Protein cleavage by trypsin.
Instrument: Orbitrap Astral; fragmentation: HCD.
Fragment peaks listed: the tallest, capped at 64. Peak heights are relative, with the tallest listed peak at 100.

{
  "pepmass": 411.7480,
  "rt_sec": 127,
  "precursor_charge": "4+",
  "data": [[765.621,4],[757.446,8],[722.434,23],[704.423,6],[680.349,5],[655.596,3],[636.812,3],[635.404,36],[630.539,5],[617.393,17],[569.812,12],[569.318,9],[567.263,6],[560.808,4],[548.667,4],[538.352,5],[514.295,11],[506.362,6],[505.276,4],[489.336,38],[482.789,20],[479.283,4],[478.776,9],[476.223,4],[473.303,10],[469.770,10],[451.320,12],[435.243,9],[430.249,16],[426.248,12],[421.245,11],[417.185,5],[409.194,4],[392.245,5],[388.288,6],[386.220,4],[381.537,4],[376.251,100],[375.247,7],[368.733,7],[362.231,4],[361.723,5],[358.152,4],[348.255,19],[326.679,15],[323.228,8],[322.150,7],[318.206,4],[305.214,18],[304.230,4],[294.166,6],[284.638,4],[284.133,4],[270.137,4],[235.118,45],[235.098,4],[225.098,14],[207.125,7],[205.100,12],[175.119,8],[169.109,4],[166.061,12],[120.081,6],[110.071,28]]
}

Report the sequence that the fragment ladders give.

A neutral mass of 1642.963 Da follows from the precursor at m/z 411.7480 with charge 4+.

y ladder from the C-terminus, baseline water + proton = 19.018:
y1 451.320: +432.302 = K(+304.21)
y2 538.352: +87.032 = S
y3 635.404: +97.052 = P
y4 722.434: +87.030 = S
The last y ion falls 921.54 short of MH+, which corresponds to a gap, left open

Reading from the N-terminal end, the b series starts at a proton (1.007):
b1 376.251: +375.244 = A with the terminal +304.21
b2 489.336: +113.085 = L/I
b3 617.393: +128.057 = Q

From b 617.393, y 722.434 and the neutral mass: 305.15 = a gap, left open

So far the sequence reads (tmtpro)-ALQ<305.15>SPSK(tmtpro), with masses in place of the unread parts. L stands for leucine or isoleucine, which have the same mass.

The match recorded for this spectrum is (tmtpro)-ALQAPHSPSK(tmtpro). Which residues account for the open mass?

APH weighs 305.149, for the gap of 305.15.
Whole peptide: calculated 1642.965 Da, measured 1642.963.

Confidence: 99%
Fragment annotation: 376.251 b1; 235.118 internal PH; 489.336 b2; 635.404 y3; 110.071 immonium H; 722.434 y4; 348.255 a1; 305.214 intact tag; 617.393 b3; 430.249 y5²⁺; 225.098 internal HS; 451.320 y1; 569.812 y8-NH3²⁺; 421.245 y5-H2O²⁺; 514.295 y7²⁺; 469.770 y6-H2O²⁺; 478.776 y6²⁺; 569.318 y8-H2O²⁺; 322.150 internal PHS; 207.125 internal PH-CO; 704.423 y4-H2O; 538.352 y2; 361.723 y4²⁺; 318.206 y3²⁺